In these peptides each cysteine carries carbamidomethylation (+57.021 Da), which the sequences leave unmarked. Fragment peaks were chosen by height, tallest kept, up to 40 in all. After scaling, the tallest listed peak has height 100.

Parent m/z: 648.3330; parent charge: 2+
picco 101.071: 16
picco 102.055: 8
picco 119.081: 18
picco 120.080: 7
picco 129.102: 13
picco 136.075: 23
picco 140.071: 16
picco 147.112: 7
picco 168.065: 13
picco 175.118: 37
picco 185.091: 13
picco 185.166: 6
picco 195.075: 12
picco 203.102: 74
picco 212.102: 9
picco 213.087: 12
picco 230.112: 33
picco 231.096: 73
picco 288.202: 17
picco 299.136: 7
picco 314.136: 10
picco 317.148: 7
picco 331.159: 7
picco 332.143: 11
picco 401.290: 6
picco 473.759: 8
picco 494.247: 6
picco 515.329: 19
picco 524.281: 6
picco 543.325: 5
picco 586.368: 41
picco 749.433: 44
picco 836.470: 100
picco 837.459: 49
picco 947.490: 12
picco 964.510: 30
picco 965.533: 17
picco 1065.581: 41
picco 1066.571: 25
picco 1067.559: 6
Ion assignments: 175.118 (y1 +R), 288.202 (y2 +L), 401.290 (y3 +I), 515.329 (y4 +N), 586.368 (y5 +A), 749.433 (y6 +Y), 836.470 (y7 +S), 964.510 (y8 +Q), 1065.581 (y9 +T), 231.096 (b2 +TE), 332.143 (b3 +T), 947.490 (y8-NH3), 473.759 (y8-H2O(2+)), 524.281 (y9-H2O(2+)), 213.087 (b2-H2O), 314.136 (b3-H2O), 203.102 (a2), 212.102 (int(TQ-H2O)), 230.112 (int(TQ)), 101.071 (imm. Q), 102.055 (imm. E), 136.075 (imm. Y)
Shortlist:
* TETQSYANILR (99%)
Molecular formula: C55H90N16O20 | Calculated monoisotopic mass: 1294.6517 Da | Error: -0.2 ppm | Explained intensity: 73% | Cleavages seen: 9 of 10 | Protein: Enolase-phosphatase E1 (UTR4, P32626)

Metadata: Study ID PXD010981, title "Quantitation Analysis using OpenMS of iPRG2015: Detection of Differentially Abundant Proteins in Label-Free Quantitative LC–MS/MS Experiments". The sample was sourced from Saccharomyces cerevisiae. Recorded for this sample: strain: S288c (ATCC 204508); material: tryptic digest of whole cells with spiked-in protein digests; spike-in mixture: sample 1. Proteolysis was carried out with trypsin. The fragmentation method was HCD, and the measurements were made on Q Exactive.